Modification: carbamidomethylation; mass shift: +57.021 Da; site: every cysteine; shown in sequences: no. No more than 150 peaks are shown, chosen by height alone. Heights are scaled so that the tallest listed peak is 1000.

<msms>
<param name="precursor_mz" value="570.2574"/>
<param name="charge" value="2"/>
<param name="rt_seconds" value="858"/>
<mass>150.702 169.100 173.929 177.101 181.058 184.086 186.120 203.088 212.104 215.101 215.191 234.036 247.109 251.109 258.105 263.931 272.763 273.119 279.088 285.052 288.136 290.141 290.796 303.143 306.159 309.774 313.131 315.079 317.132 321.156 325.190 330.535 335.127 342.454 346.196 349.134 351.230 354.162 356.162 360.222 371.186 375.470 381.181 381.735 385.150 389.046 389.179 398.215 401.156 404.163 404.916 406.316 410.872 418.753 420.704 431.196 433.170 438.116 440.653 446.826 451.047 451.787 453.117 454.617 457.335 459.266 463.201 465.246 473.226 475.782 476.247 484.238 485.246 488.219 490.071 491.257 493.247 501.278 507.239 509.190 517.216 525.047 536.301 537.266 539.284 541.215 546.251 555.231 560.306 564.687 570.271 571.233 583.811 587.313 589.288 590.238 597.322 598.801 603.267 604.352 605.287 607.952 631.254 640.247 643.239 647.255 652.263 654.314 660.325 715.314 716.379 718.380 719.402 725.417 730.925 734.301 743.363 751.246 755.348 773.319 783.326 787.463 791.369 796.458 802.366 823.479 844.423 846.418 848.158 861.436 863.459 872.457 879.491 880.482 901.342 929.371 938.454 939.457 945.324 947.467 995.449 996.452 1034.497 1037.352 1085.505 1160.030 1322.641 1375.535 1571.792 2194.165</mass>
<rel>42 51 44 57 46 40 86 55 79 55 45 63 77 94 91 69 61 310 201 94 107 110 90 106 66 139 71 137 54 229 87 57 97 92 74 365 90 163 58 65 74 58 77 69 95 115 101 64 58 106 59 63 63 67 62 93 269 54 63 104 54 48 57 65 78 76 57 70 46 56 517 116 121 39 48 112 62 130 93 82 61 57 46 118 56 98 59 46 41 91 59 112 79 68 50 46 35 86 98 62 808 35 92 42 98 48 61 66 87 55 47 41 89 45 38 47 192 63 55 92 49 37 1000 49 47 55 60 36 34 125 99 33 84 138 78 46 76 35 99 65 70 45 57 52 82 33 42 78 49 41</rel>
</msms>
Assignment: SGGFWESVDR
ID confidence: 99%
Runners-up: none found
Molecular formula: C50H70N14O17; Mass error: -3.6 ppm; Intensity explained: 23%; Protein's organism: Halobacterium salinarum; Precursor neutral mass: 1138.500 Da; Order not fixed by the main ion series: S1-G2, S7-V8, D9-R10
Matched peaks:
791.369,y6
605.287,y5
476.247,y4
273.119,y2-NH3
290.141,y2
303.143,y5^2
938.454,y7
995.449,y8
517.216,b5-H2O
996.452,y8 13C
939.457,y7 13C

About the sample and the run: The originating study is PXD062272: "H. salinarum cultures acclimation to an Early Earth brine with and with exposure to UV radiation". Material from Halobacterium salinarum NRC-1 was analysed. The study tests whether acclimation of Halobacterium salinarum to Early Earth and Mars analogue brines changes cell envelope composition and affects how well envelope proteins survive UV irradiation in brine. Cell envelope extracts from control and brine-acclimated cultures were incubated in a chaotropic brine (E2), with or without UV exposure, and their proteins were profiled by LC-MS/MS. Cell envelopes isolated by ultracentrifugation and sucrose gradient; proteins isolated by methanol/chloroform/water extraction, then reduced, alkylated, trypsin-digested and C18-desalted; reversed-phase UHPLC on ESI-Q-TOF (maXis II), positive mode, data-dependent MS/MS. Sample details: strain: NRC-1; material: cell envelope extract; extract: cell envelope proteins, tryptic digest. Proteins were digested with trypsin. For these measurements the instrument was maXis.